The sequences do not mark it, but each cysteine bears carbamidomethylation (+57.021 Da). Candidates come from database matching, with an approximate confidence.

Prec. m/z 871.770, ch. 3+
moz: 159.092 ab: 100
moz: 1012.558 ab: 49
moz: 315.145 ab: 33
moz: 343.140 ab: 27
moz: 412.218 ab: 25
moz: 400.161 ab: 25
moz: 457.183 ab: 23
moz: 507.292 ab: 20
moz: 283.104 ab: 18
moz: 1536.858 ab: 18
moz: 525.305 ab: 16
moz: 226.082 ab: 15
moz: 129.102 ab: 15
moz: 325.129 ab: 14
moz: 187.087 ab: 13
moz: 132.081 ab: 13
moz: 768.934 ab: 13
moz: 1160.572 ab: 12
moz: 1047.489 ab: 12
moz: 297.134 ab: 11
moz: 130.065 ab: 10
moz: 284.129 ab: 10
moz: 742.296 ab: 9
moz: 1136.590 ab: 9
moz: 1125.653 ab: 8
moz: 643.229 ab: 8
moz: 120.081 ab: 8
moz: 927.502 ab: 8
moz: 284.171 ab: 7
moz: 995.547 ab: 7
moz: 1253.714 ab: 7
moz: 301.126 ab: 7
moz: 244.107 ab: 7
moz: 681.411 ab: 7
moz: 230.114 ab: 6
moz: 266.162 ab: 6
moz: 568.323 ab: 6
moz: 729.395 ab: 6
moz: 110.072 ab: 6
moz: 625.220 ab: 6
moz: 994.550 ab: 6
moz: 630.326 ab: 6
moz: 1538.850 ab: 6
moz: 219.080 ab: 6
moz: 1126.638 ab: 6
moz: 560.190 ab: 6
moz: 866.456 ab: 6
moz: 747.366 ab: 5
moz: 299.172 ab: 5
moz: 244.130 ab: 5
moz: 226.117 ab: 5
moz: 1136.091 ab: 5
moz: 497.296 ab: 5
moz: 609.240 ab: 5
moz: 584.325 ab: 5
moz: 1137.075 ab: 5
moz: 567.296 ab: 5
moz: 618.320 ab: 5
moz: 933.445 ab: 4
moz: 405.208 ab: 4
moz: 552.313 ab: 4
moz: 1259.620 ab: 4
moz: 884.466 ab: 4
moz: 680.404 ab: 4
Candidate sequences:
  (ac)-GWGGCTVSMVPADKLPSFLANVHK (90%)
Modified residues: acetylation on the N-terminus
Calculated mass: 2612.2879 Da
Intensity explained: 64%
Cleavages seen: 11 of 23
Protein: N-acetylgalactosamine kinase (GALK2, Q01415)
Protein positions: 403-426
Species: Homo sapiens
Order taken from the database: G1-G3, T6-V7, S8-V10, P11-D13, P16-F18, A20-V22, H23-K24
Fragment annotation:
moz: 159.092 ab: 100 id: immonium W
moz: 1012.558 ab: 49 id: y9
moz: 315.145 ab: 33 id: a3
moz: 343.140 ab: 27 id: b3
moz: 412.218 ab: 25 id: int(PADK)
moz: 400.161 ab: 25 id: b4
moz: 457.183 ab: 23 id: ?
moz: 507.292 ab: 20 id: ?
moz: 283.104 ab: 18 id: ?
moz: 1536.858 ab: 18 id: y14
moz: 525.305 ab: 16 id: int(PADKL)
moz: 226.082 ab: 15 id: ?
moz: 129.102 ab: 15 id: y1-H2O
moz: 325.129 ab: 14 id: b3-H2O
moz: 187.087 ab: 13 id: ?
moz: 132.081 ab: 13 id: ?
moz: 768.934 ab: 13 id: y14++
moz: 1160.572 ab: 12 id: ?
moz: 1047.489 ab: 12 id: ?
moz: 297.134 ab: 11 id: ?
moz: 130.065 ab: 10 id: ?
moz: 284.129 ab: 10 id: ?
moz: 742.296 ab: 9 id: b7-H2O
moz: 1136.590 ab: 9 id: y21++ isotope
moz: 1125.653 ab: 8 id: y10
moz: 643.229 ab: 8 id: b6-H2O
moz: 120.081 ab: 8 id: immonium F
moz: 927.502 ab: 8 id: y17++
moz: 284.171 ab: 7 id: y2
moz: 995.547 ab: 7 id: y9-NH3
moz: 1253.714 ab: 7 id: y11
moz: 301.126 ab: 7 id: ?
moz: 244.107 ab: 7 id: int(WG)
moz: 681.411 ab: 7 id: y6
moz: 230.114 ab: 6 id: ?
moz: 266.162 ab: 6 id: y2-H2O
moz: 568.323 ab: 6 id: y5
moz: 729.395 ab: 6 id: ?
moz: 110.072 ab: 6 id: immonium H
moz: 625.220 ab: 6 id: ?
moz: 994.550 ab: 6 id: y9-H2O
moz: 630.326 ab: 6 id: int(PSFLAN)
moz: 1538.850 ab: 6 id: ?
moz: 219.080 ab: 6 id: int(SM)
moz: 1126.638 ab: 6 id: ?
moz: 560.190 ab: 6 id: b5
moz: 866.456 ab: 6 id: ?
moz: 747.366 ab: 5 id: ?
moz: 299.172 ab: 5 id: int(LAN)
moz: 244.130 ab: 5 id: int(DK)
moz: 226.117 ab: 5 id: ?
moz: 1136.091 ab: 5 id: y21++
moz: 497.296 ab: 5 id: ?
moz: 609.240 ab: 5 id: ?
moz: 584.325 ab: 5 id: ?
moz: 1137.075 ab: 5 id: ?
moz: 567.296 ab: 5 id: ?
moz: 618.320 ab: 5 id: ?
moz: 933.445 ab: 4 id: ?
moz: 405.208 ab: 4 id: ?
moz: 552.313 ab: 4 id: ?
moz: 1259.620 ab: 4 id: ?
moz: 884.466 ab: 4 id: ?
moz: 680.404 ab: 4 id: ?

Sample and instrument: The sample was prepared from Homo sapiens. Acquired with HCD fragmentation.